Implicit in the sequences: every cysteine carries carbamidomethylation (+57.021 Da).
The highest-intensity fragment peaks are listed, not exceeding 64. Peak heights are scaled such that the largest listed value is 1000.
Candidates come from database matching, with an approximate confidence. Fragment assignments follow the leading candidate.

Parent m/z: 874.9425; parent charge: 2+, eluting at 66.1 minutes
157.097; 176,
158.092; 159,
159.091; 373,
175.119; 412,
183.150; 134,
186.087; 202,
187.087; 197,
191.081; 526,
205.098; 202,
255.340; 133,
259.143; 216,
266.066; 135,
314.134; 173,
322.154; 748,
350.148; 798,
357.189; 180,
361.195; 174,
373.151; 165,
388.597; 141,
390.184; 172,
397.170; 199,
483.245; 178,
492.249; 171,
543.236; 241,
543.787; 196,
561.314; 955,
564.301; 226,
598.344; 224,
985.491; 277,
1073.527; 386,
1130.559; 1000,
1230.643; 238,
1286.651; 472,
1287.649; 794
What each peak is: [(157.097, "internal GV"), (158.092, "y1-NH3"), (159.091, "immonium W"), (175.119, "y1"), (314.134, "internal PTD"), (322.154, "a2"), (350.148, "b2"), (357.189, "internal WIG"), (361.195, "y2"), (561.314, "y4"), (1073.527, "b10"), (1130.559, "y10"), (1286.651, "y12")]
First choice: YWIGVGAQPTDTVWR, 0.99
Monoisotopic mass: 1747.8682 Da; Mass error: +1.3 ppm; Share of listed intensity explained: 55%; Bonds covered: 7 of 14; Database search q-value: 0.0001; Source protein: Ribosomal protein S16, mitochondrial (MMYC01_203353, A0A175WAM6); Position in protein: 68-82; Observed mass: 1747.870 Da; Order not shown by the fragments: Y1-W2, G4-V5, G6-T10, T12-V13

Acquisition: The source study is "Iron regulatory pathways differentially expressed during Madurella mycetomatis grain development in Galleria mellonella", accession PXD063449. Sample origin: Madurella mycetomatis. Sample conditions: strain: MM55; material: mycelia; treatment: iron limitation; time: 7 days; medium: iron-deplete yeast nitrogen base with glucose and glutamine, pH 6.5; extract: SDS lysate, FASP tryptic digest. The sample was digested using trypsin. Instrument = Q Exactive; fragmentation = HCD.